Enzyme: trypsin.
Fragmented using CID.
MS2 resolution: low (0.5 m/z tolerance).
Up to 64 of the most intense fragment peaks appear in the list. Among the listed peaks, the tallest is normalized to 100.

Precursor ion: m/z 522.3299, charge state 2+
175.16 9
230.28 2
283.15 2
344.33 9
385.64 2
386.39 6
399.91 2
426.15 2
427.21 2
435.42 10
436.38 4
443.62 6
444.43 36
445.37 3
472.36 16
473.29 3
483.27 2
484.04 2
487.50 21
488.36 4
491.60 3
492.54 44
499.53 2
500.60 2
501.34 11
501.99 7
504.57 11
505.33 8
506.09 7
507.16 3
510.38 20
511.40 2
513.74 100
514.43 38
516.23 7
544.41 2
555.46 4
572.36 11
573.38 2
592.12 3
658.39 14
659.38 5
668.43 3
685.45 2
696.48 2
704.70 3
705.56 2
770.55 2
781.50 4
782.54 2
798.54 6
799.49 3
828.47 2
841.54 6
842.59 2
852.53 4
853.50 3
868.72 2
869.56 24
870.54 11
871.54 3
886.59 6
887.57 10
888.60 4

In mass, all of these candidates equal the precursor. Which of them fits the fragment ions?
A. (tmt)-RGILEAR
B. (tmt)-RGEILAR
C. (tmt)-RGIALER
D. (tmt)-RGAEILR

Option B, (tmt)-RGEILAR. Looking at matched b and y ions, we get 9 for A, 11 for B, 7 for C and 7 for D.

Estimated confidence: probable
Assignments: prec-18^2+ 513.74, b6 869.56, y4 472.36, y6 658.39, b3 572.36, b6 isotope 870.54, b6^2+ 435.42, y1 175.16, b1 386.39, a6 841.54, b5 798.54, y6 isotope 659.38, b5-17 781.50, b6-17 852.53, b3-17 555.46, b4-17 668.43, y4 isotope 473.29, b5 isotope 799.49, b6-17 isotope 853.50, b3 isotope 573.38, b5-17 isotope 782.54, b4 685.45, a3 544.41